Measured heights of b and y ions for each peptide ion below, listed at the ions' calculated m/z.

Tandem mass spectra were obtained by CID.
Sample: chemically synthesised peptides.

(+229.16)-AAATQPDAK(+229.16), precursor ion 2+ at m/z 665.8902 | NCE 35
	447.313/100.0% [y(2)]
	884.468/69.0% [b(7)]
	659.393/47.0% [y(4)]
	888.499/21.0% [y(6)]
	544.329/20.0% [b(4)]
	672.388/20.0% [b(5)]
	372.244/16.0% [b(2)]
	787.451/15.0% [y(5)]
	301.207/14.0% [b(1)]
	376.276/14.0% [y(1)]
	959.536/14.0% [y(7)]
	443.282/13.0% [b(3)]
	1030.573/11.0% [y(8)]
	955.505/7.0% [b(8)]
	330.200/3.0% [y(4)(2+)]
	562.340/3.0% [y(3)]
	515.790/2.0% [y(8)(2+)]
	769.441/2.0% [b(6)]
	444.753/1.0% [y(6)(2+)]

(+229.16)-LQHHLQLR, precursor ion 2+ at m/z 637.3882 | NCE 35
	493.790/100.0% [b(6)(2+)]
	931.522/80.0% [y(7)]
	608.372/78.0% [b(3)]
	803.464/74.0% [y(6)]
	471.313/73.0% [b(2)]
	1099.657/49.0% [b(7)]
	666.405/48.0% [y(5)]
	343.254/43.0% [b(1)]
	550.332/43.0% [b(7)(2+)]
	745.431/41.0% [b(4)]
	529.346/38.0% [y(4)]
	429.761/35.0% [b(5)(2+)]
	373.219/25.0% [b(4)(2+)]
	416.262/24.0% [y(3)]
	858.515/23.0% [b(5)]
	986.573/21.0% [b(6)]
	288.203/9.0% [y(2)]
	333.706/7.0% [y(5)(2+)]
	402.235/6.0% [y(6)(2+)]
	466.265/4.0% [y(7)(2+)]
	265.176/1.0% [y(4)(2+)]

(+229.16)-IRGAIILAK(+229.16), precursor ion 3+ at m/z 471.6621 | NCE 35
	447.313/100.0% [y(2)]
	427.295/83.0% [b(6)(2+)]
	560.397/65.0% [y(3)]
	376.276/54.0% [y(1)]
	483.837/45.0% [b(7)(2+)]
	370.753/36.0% [b(5)(2+)]
	457.815/30.0% [y(7)(2+)]
	519.355/27.0% [b(8)(2+)]
	740.498/18.0% [b(5)]
	853.582/14.0% [b(6)]
	673.481/13.0% [y(4)]
	314.211/9.0% [b(4)(2+)]
	786.565/8.0% [y(5)]
	343.254/7.0% [b(1)]
	429.305/7.0% [y(6)(2+)]
	250.181/6.0% [b(2)(2+)]
	393.786/5.0% [y(5)(2+)]
	966.666/5.0% [b(7)]
	278.692/4.0% [b(3)(2+)]
	1037.703/3.0% [b(8)]
	224.160/2.0% [y(2)(2+)]
	280.702/2.0% [y(3)(2+)]
	337.244/2.0% [y(4)(2+)]
	556.377/2.0% [b(3)]
	857.602/2.0% [y(6)]
	914.624/2.0% [y(7)]
	188.642/1.0% [y(1)(2+)]
	499.355/1.0% [b(2)]

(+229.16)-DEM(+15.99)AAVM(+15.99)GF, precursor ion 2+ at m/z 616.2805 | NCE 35
	862.418/100.0% [b(6)]
	370.143/58.1% [y(3)]
	763.349/38.7% [b(5)]
	469.212/35.5% [y(4)]
	474.240/12.9% [b(2)]
	540.249/12.9% [y(5)]
	1009.453/12.9% [b(7)]
	692.312/9.7% [b(4)]
	223.108/6.5% [y(2)]
	345.197/3.2% [b(1)]
	758.321/3.2% [y(7)]

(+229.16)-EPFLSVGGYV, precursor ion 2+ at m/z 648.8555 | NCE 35
	1016.561/100.0% [b(8)]
	716.418/55.5% [b(4)]
	902.518/55.5% [b(6)]
	581.293/44.4% [y(6)]
	803.450/27.8% [b(5)]
	494.261/22.2% [y(5)]
	603.334/22.2% [b(3)]
	359.213/16.7% [b(1)]
	395.193/16.7% [y(4)]
	959.540/16.7% [b(7)]
	281.150/11.1% [y(2)]
	938.498/11.1% [y(9)]
	694.377/5.6% [y(7)]

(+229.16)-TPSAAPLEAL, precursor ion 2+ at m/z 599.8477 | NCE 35
	657.377/100.0% [b(5)]
	542.318/66.6% [y(5)]
	996.556/15.0% [b(8)]
	586.340/13.3% [b(4)]
	868.477/13.3% [y(9)]
	867.514/10.0% [b(7)]
	331.218/8.3% [b(1)]
	613.356/6.7% [y(6)]
	203.139/5.0% [y(2)]
	332.182/5.0% [y(3)]
	515.303/3.3% [b(3)]
	684.393/1.7% [y(7)]
	1067.593/1.7% [b(9)]

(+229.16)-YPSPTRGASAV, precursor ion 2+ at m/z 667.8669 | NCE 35
	942.500/100.0% [y(10)]
	393.234/43.0% [b(1)]
	609.327/10.0% [b(10)(2+)]
	466.264/9.0% [b(6)(2+)]
	577.318/6.0% [b(3)]
	573.809/5.0% [b(9)(2+)]
	758.416/5.0% [y(8)]
	775.419/3.0% [b(5)]
	471.754/2.0% [y(10)(2+)]
	530.293/2.0% [b(8)(2+)]
	560.315/2.0% [y(6)]
	845.448/2.0% [y(9)]
	494.774/1.0% [b(7)(2+)]

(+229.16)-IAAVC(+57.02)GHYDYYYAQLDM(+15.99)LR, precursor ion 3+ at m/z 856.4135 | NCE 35
	608.803/100.0% [b(9)(2+)]
	690.334/77.0% [b(10)(2+)]
	771.866/68.0% [b(11)(2+)]
	469.758/36.0% [b(7)(2+)]
	676.321/33.0% [y(10)(2+)]
	1025.508/32.0% [y(8)]
	801.449/23.0% [b(6)]
	888.916/22.0% [b(13)(2+)]
	952.946/22.0% [b(14)(2+)]
	1188.572/19.0% [y(9)]
	791.408/17.0% [y(6)]
	551.289/16.0% [b(8)(2+)]
	1067.001/16.0% [b(16)(2+)]
	584.397/14.0% [b(4)]
	744.428/12.0% [b(5)]
	1009.488/12.0% [b(15)(2+)]
	862.445/11.0% [y(7)]
	485.328/10.0% [b(3)]
	1351.635/10.0% [y(10)]
	1466.662/10.0% [y(11)]
	663.349/9.0% [y(5)]
	938.508/8.0% [b(7)]
	550.265/7.0% [y(4)]
	435.238/6.0% [y(3)]
	1629.725/6.0% [y(12)]
	1140.519/5.0% [b(17)(2+)]
	343.254/4.0% [b(1)]
	414.291/4.0% [b(2)]
	815.366/3.0% [y(12)(2+)]
	883.896/3.0% [y(13)(2+)]
	912.406/3.0% [y(14)(2+)]
	992.422/2.0% [y(15)(2+)]
	1101.571/2.0% [b(8)]
	1112.993/2.0% [y(18)(2+)]
	1197.061/2.0% [b(18)(2+)]
	1216.598/2.0% [b(9)]
	288.203/1.0% [y(2)]
	733.835/1.0% [y(11)(2+)]
	1077.475/1.0% [y(17)(2+)]
	1379.661/1.0% [b(10)]

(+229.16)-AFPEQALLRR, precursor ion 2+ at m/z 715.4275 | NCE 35
	1255.736/100.0% [b(9)]
	628.425/64.3% [y(5)]
	674.371/54.8% [b(4)]
	448.276/40.5% [b(2)]
	301.207/26.2% [b(1)]
	756.484/26.2% [y(6)]
	982.579/21.4% [y(8)]
	1099.635/21.4% [b(8)]
	565.327/16.7% [y(9)(2+)]
	986.551/16.7% [b(7)]
	873.467/11.9% [b(6)]
	802.430/9.5% [b(5)]
	1129.648/7.1% [y(9)]
	491.793/4.8% [y(8)(2+)]
	545.328/2.4% [b(3)]
	557.388/2.4% [y(4)]

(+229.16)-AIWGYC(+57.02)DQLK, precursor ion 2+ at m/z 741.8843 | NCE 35
	1095.513/100.0% [b(7)]
	820.456/83.0% [b(5)]
	1223.572/73.0% [b(8)]
	1336.656/46.0% [b(9)]
	657.392/35.0% [b(4)]
	600.371/33.0% [b(3)]
	1069.477/30.0% [y(8)]
	414.291/25.0% [b(2)]
	301.207/23.0% [b(1)]
	883.398/23.0% [y(7)]
	980.486/22.0% [b(6)]
	388.255/21.0% [y(3)]
	1182.561/17.0% [y(9)]
	260.197/14.0% [y(2)]
	503.282/9.0% [y(4)]
	663.313/6.0% [y(5)]
	442.203/2.0% [y(7)(2+)]
	535.242/2.0% [y(8)(2+)]
	826.376/2.0% [y(6)]
	332.160/1.0% [y(5)(2+)]

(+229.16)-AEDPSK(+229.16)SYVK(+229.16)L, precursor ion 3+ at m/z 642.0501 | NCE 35
	690.437/100.0% [y(8)(2+)]
	545.277/43.0% [b(3)]
	598.394/6.0% [y(6)(2+)]
	430.250/2.0% [b(2)]
	489.360/2.0% [y(2)]
	588.428/2.0% [y(3)]
	668.861/2.0% [b(8)(2+)]
	718.395/2.0% [b(9)(2+)]
	747.950/2.0% [y(9)(2+)]
	812.472/2.0% [y(10)(2+)]
	543.813/1.0% [b(6)(2+)]
	587.329/1.0% [b(7)(2+)]
	751.492/1.0% [y(4)]
	838.524/1.0% [y(5)]

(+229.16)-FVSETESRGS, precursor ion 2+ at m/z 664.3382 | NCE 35
	922.472/100.0% [b(6)]
	406.204/85.0% [y(4)]
	583.306/72.0% [b(8)(2+)]
	636.295/46.0% [y(6)]
	692.382/45.0% [b(4)]
	951.438/41.0% [y(9)]
	852.369/40.0% [y(8)]
	377.239/38.0% [b(1)]
	476.307/33.0% [b(2)]
	793.429/25.0% [b(5)]
	563.339/22.0% [b(3)]
	611.817/14.0% [b(9)(2+)]
	1009.504/13.0% [b(7)]
	765.337/11.0% [y(7)]
	535.247/7.0% [y(5)]
	319.172/6.0% [y(3)]